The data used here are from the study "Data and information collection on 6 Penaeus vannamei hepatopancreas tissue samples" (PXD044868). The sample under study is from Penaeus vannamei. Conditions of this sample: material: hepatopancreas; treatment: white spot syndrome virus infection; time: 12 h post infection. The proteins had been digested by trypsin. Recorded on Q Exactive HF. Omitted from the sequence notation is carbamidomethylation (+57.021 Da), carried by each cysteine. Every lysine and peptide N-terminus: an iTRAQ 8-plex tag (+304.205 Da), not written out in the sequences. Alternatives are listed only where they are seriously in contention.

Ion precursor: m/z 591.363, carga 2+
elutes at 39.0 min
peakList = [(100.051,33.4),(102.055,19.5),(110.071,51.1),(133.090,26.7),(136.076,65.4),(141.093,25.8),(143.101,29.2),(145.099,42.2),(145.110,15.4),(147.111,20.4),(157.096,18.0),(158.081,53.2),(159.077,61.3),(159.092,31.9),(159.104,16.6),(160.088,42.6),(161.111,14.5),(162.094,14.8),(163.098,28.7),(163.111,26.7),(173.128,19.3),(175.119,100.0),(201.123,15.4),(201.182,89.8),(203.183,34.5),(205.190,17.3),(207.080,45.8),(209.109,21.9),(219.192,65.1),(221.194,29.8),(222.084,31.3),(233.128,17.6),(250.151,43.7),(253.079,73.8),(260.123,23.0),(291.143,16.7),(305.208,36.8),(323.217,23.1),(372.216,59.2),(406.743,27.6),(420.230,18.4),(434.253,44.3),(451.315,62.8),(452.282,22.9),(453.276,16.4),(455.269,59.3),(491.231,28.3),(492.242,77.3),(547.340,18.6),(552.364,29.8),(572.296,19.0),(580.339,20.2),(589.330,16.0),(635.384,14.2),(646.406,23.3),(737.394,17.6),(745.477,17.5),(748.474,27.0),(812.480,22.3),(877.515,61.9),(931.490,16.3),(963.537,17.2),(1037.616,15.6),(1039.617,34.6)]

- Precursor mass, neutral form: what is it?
  The m/z less the proton mass (1.00728), all multiplied by 2, is 1180.711 Da.

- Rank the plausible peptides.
  ELVVYVR 95%

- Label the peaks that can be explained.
  175.119 (y1); 136.076 (immonium Y); 434.253 (b1); 748.474 (y6); 646.406 (b3); 102.055 (immonium E); 547.340 (b2); 420.230 (y3-NH3); 745.477 (b4); 635.384 (y5)

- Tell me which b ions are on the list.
  b1, b2, b3 and b4.